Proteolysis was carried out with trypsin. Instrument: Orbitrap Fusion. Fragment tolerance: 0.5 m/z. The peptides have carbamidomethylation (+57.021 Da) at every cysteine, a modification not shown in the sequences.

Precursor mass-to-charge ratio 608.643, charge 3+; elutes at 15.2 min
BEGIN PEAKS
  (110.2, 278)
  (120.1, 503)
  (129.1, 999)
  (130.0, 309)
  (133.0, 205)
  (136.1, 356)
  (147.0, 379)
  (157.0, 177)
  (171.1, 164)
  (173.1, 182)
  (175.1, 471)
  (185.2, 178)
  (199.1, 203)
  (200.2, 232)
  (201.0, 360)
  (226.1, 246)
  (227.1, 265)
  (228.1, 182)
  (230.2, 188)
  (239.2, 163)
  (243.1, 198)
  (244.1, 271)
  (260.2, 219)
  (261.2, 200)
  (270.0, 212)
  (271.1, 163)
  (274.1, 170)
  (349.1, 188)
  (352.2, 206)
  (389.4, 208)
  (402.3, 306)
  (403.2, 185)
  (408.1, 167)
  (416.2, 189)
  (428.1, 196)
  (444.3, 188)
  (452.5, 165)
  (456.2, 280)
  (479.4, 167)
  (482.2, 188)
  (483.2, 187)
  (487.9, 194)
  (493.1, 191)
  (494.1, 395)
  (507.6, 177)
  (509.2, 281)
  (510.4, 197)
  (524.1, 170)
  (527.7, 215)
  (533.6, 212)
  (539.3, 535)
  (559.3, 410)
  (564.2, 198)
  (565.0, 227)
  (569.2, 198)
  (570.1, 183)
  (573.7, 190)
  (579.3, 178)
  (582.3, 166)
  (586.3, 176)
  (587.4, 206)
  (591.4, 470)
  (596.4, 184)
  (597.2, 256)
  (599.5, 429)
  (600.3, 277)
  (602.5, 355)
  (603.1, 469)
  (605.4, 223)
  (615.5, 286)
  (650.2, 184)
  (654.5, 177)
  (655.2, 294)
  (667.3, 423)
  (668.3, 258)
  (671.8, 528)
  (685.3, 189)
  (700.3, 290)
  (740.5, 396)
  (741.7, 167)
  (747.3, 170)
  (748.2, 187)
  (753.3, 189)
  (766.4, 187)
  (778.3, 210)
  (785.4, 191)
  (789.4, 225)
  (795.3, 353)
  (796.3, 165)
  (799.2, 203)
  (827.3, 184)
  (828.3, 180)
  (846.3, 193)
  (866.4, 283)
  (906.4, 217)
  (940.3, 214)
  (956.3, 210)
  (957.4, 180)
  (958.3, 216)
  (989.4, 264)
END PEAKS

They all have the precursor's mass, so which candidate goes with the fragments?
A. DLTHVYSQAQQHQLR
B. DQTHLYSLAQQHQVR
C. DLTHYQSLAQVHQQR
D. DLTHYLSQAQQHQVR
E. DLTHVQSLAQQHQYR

Choice B, DQTHLYSLAQQHQVR.

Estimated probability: 99%
Peak labels:
y1 175.1
y2 274.1
y3 402.3
y4 539.3
y5 667.3
y6 795.3
y7 866.4
y10++ 615.5
y11++ 671.8
y12++ 740.5
y12+++ 494.1
b2 244.1
b4 482.2
b8 958.3
b10++ 579.3
b2-H2O 226.1
imm Y 136.1
y6 iso1 796.3